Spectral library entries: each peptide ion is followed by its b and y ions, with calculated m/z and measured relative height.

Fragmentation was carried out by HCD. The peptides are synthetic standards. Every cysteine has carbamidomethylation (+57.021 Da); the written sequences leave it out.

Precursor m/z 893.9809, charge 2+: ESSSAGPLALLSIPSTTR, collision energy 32
175.119 40 y1
217.082 30 b2
276.167 30 y2
304.114 10 b3
377.214 10 y3
464.246 30 y4
519.205 20 b6
561.299 999 y5
634.882 30 y12++
674.383 180 y6
729.341 20 b8
761.415 559 y7
800.378 40 b9
874.499 490 y8
913.463 30 b10
987.583 509 y9
1058.620 310 y10
1171.704 50 y11
1268.757 350 y12
1325.779 390 y13
1396.816 90 y14
1483.848 20 y15

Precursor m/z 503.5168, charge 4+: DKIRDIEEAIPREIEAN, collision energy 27
133.061 929 y1
204.098 170 y2
244.129 40 b2
314.674 30 b5++
357.213 20 b3
371.216 30 b6++
414.714 10 y7++
435.738 120 b7++
471.256 30 y8++
479.600 10 b12+++
500.259 240 b8++
522.614 160 b13+++
535.777 999 b9++
560.309 340 b14+++
589.979 20 y15+++
592.320 360 b10++
603.323 939 b15+++
627.002 170 b16+++
628.341 50 b5
741.425 20 b6
783.418 200 b13++
828.421 70 y7
839.960 200 b14++
870.468 40 b7
904.481 829 b15++
999.511 30 b8
1070.548 150 b9
1183.632 40 b10

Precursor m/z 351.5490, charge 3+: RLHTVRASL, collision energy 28
110.071 627 Imm-H
132.102 186 y1
204.129 457 b3++
219.134 68 y2
254.653 136 b4++
270.192 593 b2
323.698 34 y6++
382.238 119 b6++
392.227 51 y7++
407.251 542 b3
417.756 68 b7++
446.272 491 y4
461.272 322 b8++
508.299 51 b4
545.341 745 y5
607.367 34 b5
646.388 999 y6

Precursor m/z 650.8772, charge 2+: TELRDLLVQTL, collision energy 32
132.102 190 y1
231.098 60 b2
233.150 509 y2
308.158 20 b5++
344.182 70 b3
361.208 80 y3
364.701 40 b6++
421.243 80 b7++
470.777 40 b8++
500.283 30 b4
534.806 20 b9++
585.330 40 b10++
615.310 70 b5
728.394 230 b6
841.478 959 b7
940.546 999 b8
957.573 40 y8
1068.605 509 b9
1070.657 30 y9
1169.652 20 b10

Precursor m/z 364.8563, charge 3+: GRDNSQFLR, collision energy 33
175.119 999 y1
214.130 150 b2
218.139 20 y3++
222.104 20 b4++
265.620 70 b5++
288.203 689 y2
329.157 330 b3
435.271 999 y3
443.200 420 b4
530.232 230 b5
563.330 130 y4
650.362 20 y5
658.290 50 b6

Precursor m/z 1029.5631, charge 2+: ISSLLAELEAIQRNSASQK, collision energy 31
147.113 250 y1
201.123 250 b2
275.171 250 y2
288.155 583 b3
362.203 749 y3
401.239 999 b4
433.241 250 y4
514.324 250 b5
520.273 166 y5
585.361 250 b6
634.315 250 y6
672.865 83 y12++
714.403 500 b7
737.386 166 y13++
772.905 333 y14++
790.417 416 y7
827.487 166 b8
829.447 333 y15++
885.989 166 y16++
918.475 666 y8
929.505 333 y17++
956.530 166 b9
973.021 250 y18++
1027.567 166 b10
1031.559 500 y9
1102.596 833 y10
1231.639 749 y11
1344.723 583 y12
1473.766 416 y13
1544.803 416 y14
1657.887 83 y15

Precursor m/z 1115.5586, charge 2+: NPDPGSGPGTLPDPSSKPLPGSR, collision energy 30
175.119 20 y1
212.103 60 b2
327.130 20 b3
416.225 130 y4
568.236 30 b6
625.258 40 b7
626.362 180 y6
754.457 20 y7
803.433 30 y16++
831.944 40 y17++
841.489 20 y8
875.460 20 y18++
952.497 999 y20++
993.464 70 b11
1010.011 100 y21++
1025.574 579 y10
1058.537 70 y22++
1205.543 150 b13
1237.654 210 y12
1350.738 40 y13
1604.755 20 b17
1605.859 40 y16
1662.881 20 y17

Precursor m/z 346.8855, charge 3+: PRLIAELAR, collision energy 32
175.119 719 y1
184.126 40 b3++
246.156 529 y2
254.161 999 b2
359.240 609 y3
367.245 549 b3
480.329 320 b4
488.283 460 y4
551.366 270 b5
559.320 360 y5
680.409 170 b6